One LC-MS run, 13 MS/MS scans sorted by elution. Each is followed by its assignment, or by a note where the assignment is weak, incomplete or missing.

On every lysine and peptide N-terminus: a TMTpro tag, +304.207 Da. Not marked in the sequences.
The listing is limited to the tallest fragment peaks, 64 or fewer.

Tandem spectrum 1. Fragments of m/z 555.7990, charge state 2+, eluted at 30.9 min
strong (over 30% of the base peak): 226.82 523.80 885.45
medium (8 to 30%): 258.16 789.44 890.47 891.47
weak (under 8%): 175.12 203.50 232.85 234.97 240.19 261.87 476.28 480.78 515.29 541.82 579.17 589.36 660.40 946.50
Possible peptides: {"GNIAEM[Oxidation]R": "probable, 90%"}
Intensity explained: 46%; Bond coverage: 5 of 6; Species: Bdellovibrio bacteriovorus; Residues whose order the peaks leave open: G1-N2
Fragment matches: y1+ at 175.12, y2-CH4SO+ at 258.16, b2+ at 476.28, p-CH4SO++ at 523.80, b3+ at 589.36, b4+ at 660.40, b5+ at 789.44

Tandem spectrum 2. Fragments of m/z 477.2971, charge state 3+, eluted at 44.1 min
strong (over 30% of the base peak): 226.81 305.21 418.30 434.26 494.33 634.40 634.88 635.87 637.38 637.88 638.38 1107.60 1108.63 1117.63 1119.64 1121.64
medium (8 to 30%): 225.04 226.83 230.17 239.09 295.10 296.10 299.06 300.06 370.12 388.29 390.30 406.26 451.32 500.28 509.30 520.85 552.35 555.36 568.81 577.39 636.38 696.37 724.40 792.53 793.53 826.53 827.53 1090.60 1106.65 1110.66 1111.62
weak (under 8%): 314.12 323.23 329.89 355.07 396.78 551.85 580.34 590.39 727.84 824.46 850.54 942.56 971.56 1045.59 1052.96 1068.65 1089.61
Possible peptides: {"GFAGSVKR": "probable, 90%"}
Intensity explained: 7%; Bond coverage: 5 of 7; Species: Bdellovibrio bacteriovorus; Residues whose order the peaks leave open: V6-R8
Fragment matches: cleaved tag at 305.21, b2+ at 509.30, a3+ at 552.35, b3+ at 580.34, y2-NH3+ at 590.39, b5+ at 724.40, y4+ at 793.53, y5+ at 850.54, y7+ at 1068.65

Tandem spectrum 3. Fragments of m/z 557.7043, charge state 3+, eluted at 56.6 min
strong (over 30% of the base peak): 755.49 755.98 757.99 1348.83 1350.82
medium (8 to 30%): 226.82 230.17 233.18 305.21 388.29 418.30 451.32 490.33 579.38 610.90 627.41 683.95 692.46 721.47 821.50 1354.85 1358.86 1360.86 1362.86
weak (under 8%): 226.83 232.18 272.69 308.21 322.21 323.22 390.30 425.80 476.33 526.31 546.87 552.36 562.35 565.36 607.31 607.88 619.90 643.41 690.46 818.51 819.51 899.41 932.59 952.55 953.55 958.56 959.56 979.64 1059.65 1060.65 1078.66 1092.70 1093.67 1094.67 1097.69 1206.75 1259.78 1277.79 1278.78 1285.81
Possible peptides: {"IKELAGK": "uncertain, 60%", "IKEALGK": "outside chance, 10%"}
The order of two neighbouring residues is in doubt.
Fragment matches (top candidate): cleaved tag at 305.21, a1+ at 390.30, b1+ at 418.30, b2++ at 425.80, y1+ at 451.32, b3++ at 490.33, b4++ at 546.87, y3-NH3+ at 562.35, y3+ at 579.38, b6++ at 610.90, y6++ at 627.41, y4+ at 692.46, y5+ at 821.50, b3+ at 979.64

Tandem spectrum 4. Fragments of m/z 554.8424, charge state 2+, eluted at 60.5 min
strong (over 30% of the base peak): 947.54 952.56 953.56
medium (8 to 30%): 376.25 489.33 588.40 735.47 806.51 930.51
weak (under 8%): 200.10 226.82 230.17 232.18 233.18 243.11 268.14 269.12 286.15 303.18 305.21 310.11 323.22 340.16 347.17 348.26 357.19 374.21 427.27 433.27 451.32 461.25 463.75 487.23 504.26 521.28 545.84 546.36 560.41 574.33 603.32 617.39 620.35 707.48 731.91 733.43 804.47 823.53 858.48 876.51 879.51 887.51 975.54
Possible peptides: {"ALVFAQR": "secure, 99%"}
Intensity explained: 33%; Bond coverage: 5 of 6; Species: Bdellovibrio bacteriovorus; Residues whose order the peaks leave open: Q6-R7
Fragment matches: y2-NH3+ at 286.15, y2+ at 303.18, cleaved tag at 305.21, internal FAQ at 347.17, a1+ at 348.26, y3-NH3+ at 357.19, y3+ at 374.21, b1+ at 376.25, b2+ at 489.33, y4-NH3+ at 504.26, y4+ at 521.28, p-H2O++ at 545.84, a3+ at 560.41, b3+ at 588.40, y5-NH3+ at 603.32, y5+ at 620.35, a4+ at 707.48, y6+ at 733.43, b4+ at 735.47, b5+ at 806.51

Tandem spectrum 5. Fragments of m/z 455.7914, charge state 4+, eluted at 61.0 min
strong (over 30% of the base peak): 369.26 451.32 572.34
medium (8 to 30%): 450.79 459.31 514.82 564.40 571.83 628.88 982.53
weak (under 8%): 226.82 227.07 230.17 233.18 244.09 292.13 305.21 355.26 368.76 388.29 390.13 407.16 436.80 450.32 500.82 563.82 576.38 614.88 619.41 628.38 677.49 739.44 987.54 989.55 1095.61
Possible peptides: {"KYQDLIK": "secure, 99%"}
Intensity explained: 77%; Bond coverage: 6 of 6; Species: Bdellovibrio bacteriovorus; Residues whose order the peaks leave open: none
Fragment matches: internal QD at 244.09, internal YQ at 292.13, cleaved tag at 305.21, b1++ at 369.26, internal YQD at 407.16, b2++ at 450.79, y1+ at 451.32, b3++ at 514.82, b4-NH3++ at 563.82, y2+ at 564.40, b4++ at 572.34, b5++ at 628.88, y3+ at 677.49

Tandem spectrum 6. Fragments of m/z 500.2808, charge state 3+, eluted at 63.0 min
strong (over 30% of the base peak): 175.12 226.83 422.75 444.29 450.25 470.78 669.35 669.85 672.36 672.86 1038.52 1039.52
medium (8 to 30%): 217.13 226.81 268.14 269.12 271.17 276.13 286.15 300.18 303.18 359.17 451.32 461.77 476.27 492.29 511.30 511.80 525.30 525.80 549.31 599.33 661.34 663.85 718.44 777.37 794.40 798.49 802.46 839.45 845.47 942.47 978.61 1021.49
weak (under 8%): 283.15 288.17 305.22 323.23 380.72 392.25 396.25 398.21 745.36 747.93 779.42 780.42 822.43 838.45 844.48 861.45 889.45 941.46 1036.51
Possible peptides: {"RPFNMVFQR": "secure, 99%"}
Intensity explained: 25%; Bond coverage: 7 of 8; Species: Bdellovibrio bacteriovorus; Residues whose order the peaks leave open: N4-M5
Fragment matches: y1+ at 175.12, b2-NH3++ at 271.17, y2-NH3+ at 286.15, y2+ at 303.18, cleaved tag at 305.22, internal PFN at 359.17, y3+ at 450.25, b6++ at 525.30, b6++ iso1 at 525.80, y4+ at 549.31, y6-NH3+ at 777.37, y6+ at 794.40, b4-NH3+ at 802.46, y7+ at 941.46, y8-NH3+ at 1021.49, y8+ at 1038.52

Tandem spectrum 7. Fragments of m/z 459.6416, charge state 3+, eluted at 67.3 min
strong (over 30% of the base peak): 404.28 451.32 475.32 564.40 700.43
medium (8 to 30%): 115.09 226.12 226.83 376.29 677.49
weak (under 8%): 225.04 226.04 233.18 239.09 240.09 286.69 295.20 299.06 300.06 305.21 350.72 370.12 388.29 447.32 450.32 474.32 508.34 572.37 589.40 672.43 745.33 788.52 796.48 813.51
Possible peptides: {"VAPQLLK": "secure, 99%"}
Intensity explained: 81%; Bond coverage: 6 of 6; Species: Bdellovibrio bacteriovorus; Residues whose order the peaks leave open: none
Fragment matches: internal PQ at 226.12, cleaved tag at 305.21, a1+ at 376.29, b1+ at 404.28, a2+ at 447.32, y1+ at 451.32, b2+ at 475.32, y2+ at 564.40, b3+ at 572.37, a4+ at 672.43, y3+ at 677.49, b4+ at 700.43, y4-NH3+ at 788.52, b5-NH3+ at 796.48, b5+ at 813.51

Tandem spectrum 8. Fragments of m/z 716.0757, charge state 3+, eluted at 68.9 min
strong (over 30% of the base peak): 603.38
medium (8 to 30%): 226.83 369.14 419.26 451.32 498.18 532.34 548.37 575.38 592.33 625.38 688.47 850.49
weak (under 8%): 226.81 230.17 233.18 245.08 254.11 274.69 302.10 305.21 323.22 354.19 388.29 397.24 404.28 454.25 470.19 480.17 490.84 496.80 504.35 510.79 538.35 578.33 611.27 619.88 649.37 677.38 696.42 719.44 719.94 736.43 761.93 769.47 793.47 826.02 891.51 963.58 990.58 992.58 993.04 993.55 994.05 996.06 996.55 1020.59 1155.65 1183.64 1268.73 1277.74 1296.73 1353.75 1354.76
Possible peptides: {"MRDVTLYIGPASSK": "secure, 99%"}
Intensity explained: 28%; Bond coverage: 10 of 13; Species: Bdellovibrio bacteriovorus; Residues whose order the peaks leave open: M1-D3, V4-T5
Fragment matches: cleaved tag at 305.21, b3++ at 354.19, y5++ at 397.24, y1+ at 451.32, b5++ at 454.25, b6++ at 510.79, y2+ at 538.35, b7++ at 592.33, y3+ at 625.38, b9++ at 677.38, y4+ at 696.42, y5+ at 793.47, y6+ at 850.49, y7+ at 963.58, a6+ at 992.58, b6+ at 1020.59, a7+ at 1155.65, b7+ at 1183.64, a8+ at 1268.73, b8+ at 1296.73, b9+ at 1353.75, b9+ iso1 at 1354.76

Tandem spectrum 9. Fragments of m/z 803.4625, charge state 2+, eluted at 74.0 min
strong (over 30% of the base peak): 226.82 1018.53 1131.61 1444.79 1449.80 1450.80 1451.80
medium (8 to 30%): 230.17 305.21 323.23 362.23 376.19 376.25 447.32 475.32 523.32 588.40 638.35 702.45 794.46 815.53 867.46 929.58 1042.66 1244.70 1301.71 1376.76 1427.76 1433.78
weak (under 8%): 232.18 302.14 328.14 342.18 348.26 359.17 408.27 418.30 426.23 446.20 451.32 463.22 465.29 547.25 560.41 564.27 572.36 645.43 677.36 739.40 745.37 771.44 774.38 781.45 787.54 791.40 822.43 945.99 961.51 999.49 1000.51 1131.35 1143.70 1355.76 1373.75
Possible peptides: {"GILGGLNITSGGSR": "secure, 99%"}
Intensity explained: 35%; Bond coverage: 10 of 13; Residues whose order the peaks leave open: G11-R14
Fragment matches: y3-NH3+ at 302.14, cleaved tag at 305.21, internal GGLN at 342.18, y4-NH3+ at 359.17, b1+ at 362.23, y4+ at 376.19, y5-NH3+ at 446.20, a2+ at 447.32, y5+ at 463.22, b2+ at 475.32, y6-NH3+ at 547.25, a3+ at 560.41, y6+ at 564.27, b3+ at 588.40, b4+ at 645.43, y7+ at 677.36, b5+ at 702.45, y8-NH3+ at 774.38, a6+ at 787.54, y8+ at 791.40, p-H2O++ at 794.46, b6+ at 815.53, b7+ at 929.58, y10+ at 961.51, y11-H2O+ at 1000.51, y11+ at 1018.53, b8+ at 1042.66, y12+ at 1131.61, b9+ at 1143.70, y13+ at 1244.70

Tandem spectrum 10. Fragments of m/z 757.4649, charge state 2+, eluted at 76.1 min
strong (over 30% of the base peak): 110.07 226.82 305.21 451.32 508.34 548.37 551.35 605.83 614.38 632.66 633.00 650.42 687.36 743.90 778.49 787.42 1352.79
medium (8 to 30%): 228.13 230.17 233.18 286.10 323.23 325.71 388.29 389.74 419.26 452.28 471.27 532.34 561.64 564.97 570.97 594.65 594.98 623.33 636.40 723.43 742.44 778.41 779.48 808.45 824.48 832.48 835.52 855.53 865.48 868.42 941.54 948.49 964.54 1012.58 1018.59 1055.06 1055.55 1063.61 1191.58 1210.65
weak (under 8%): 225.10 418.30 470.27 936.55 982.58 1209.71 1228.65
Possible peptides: {"NIFEGVVK": "probable, 90%"}
Intensity explained: 13%; Bond coverage: 7 of 7; Species: Bdellovibrio bacteriovorus; Residues whose order the peaks leave open: none
Fragment matches: cleaved tag at 305.21, b1+ at 419.26, y1+ at 451.32, b2+ at 532.34, b4+ at 808.45, y5+ at 835.52, b5+ at 865.48, a6+ at 936.55, b6+ at 964.54, b7+ at 1063.61
Likely also present: FVVQYATDSMTSQGK [z=3] - y2+ at 508.34, b2+ at 551.35, y3+ at 636.40, b3+ at 650.42, y4+ at 723.43, y5+ at 824.48, b5+ at 941.54, b6+ at 1012.58, b8+ at 1228.65

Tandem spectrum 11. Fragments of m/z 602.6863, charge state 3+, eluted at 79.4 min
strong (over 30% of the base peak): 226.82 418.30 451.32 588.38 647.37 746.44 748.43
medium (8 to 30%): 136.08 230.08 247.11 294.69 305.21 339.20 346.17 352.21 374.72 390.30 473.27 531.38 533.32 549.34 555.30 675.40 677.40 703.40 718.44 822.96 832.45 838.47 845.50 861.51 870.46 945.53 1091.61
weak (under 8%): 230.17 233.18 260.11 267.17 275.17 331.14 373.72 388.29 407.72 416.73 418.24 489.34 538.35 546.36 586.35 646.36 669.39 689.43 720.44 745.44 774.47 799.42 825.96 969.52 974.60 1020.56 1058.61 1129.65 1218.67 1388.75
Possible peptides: {"IMQAILEDHK": "secure, 99%"}
Intensity explained: 41%; Bond coverage: 9 of 9; Species: Bdellovibrio bacteriovorus; Residues whose order the peaks leave open: none
Fragment matches: y2++ at 294.69, cleaved tag at 305.21, internal MQA at 331.14, y3++ at 352.21, a1+ at 390.30, y4-H2O++ at 407.72, y4++ at 416.73, b1+ at 418.30, y1+ at 451.32, y5++ at 473.27, b2+ at 549.34, y2+ at 588.38, b3+ at 677.40, y3+ at 703.40, a4+ at 720.44, b4+ at 748.43, y4+ at 832.45, b5+ at 861.51, y5+ at 945.53, b6+ at 974.60, y6+ at 1058.61, y7+ at 1129.65, b8+ at 1218.67, y9+ at 1388.75
Likely also present: LQEYVAMLHTAAR [z=3] - y4+ at 418.24, b2+ at 546.36, y5+ at 555.30, b3+ at 675.40, y7+ at 799.42, b4+ at 838.47, y8+ at 870.46, y9+ at 969.52

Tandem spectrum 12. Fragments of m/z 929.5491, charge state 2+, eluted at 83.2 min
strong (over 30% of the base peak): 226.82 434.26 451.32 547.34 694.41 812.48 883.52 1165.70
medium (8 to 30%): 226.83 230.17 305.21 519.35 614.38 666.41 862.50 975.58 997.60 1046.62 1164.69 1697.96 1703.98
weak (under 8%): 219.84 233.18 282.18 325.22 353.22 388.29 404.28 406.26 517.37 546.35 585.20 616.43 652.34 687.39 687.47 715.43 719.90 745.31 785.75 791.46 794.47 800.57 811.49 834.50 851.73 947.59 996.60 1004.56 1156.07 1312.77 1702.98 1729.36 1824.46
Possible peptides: {"ELFPAIAPTYK": "secure, 99%"}
Intensity explained: 71%; Bond coverage: 10 of 10; Species: Bdellovibrio bacteriovorus; Residues whose order the peaks leave open: none
Fragment matches: internal PAI at 282.18, cleaved tag at 305.21, internal PAIA at 353.22, a1+ at 406.26, b1+ at 434.26, y1+ at 451.32, a2+ at 519.35, b2+ at 547.34, y2+ at 614.38, a3+ at 666.41, b3+ at 694.41, y3+ at 715.43, b4+ at 791.46, y4-H2O+ at 794.47, y4+ at 812.48, a5+ at 834.50, b5+ at 862.50, y5+ at 883.52, a6+ at 947.59, b6+ at 975.58, y6+ at 996.60, b7+ at 1046.62, y8+ at 1164.69

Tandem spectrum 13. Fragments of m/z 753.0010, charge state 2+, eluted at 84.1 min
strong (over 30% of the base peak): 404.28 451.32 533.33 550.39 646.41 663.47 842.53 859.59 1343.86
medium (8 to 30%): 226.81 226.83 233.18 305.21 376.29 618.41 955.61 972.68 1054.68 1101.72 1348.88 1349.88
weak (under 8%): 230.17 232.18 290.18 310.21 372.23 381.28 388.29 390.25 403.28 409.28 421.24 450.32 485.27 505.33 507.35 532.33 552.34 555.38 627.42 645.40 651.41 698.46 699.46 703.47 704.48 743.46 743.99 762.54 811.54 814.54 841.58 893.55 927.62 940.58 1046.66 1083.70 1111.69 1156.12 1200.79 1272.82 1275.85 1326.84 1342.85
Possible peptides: {"VELPVLVK": "secure, 99%"}
Intensity explained: 76%; Bond coverage: 7 of 7; Species: Bdellovibrio bacteriovorus; Residues whose order the peaks leave open: none
Fragment matches: cleaved tag at 305.21, internal LPV at 310.21, a1+ at 376.29, b1+ at 404.28, internal PVLV at 409.28, y1+ at 451.32, a2+ at 505.33, b2+ at 533.33, y2+ at 550.39, a3+ at 618.41, b3+ at 646.41, y3+ at 663.47, b4+ at 743.46, p-H2O++ at 743.99, y4+ at 762.54, a5+ at 814.54, b5+ at 842.53, y5+ at 859.59, a6+ at 927.62, b6+ at 955.61, y6+ at 972.68, b7+ at 1054.68, y7-H2O+ at 1083.70, y7+ at 1101.72

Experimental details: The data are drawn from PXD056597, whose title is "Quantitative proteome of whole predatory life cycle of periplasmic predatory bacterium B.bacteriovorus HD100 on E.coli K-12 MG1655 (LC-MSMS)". Origin (species): Bdellovibrio bacteriovorus HD100. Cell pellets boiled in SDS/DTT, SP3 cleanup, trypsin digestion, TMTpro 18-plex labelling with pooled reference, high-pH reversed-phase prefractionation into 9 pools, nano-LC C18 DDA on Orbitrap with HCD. Digestion: trypsin. The mass spectrometer was Orbitrap Fusion Lumos.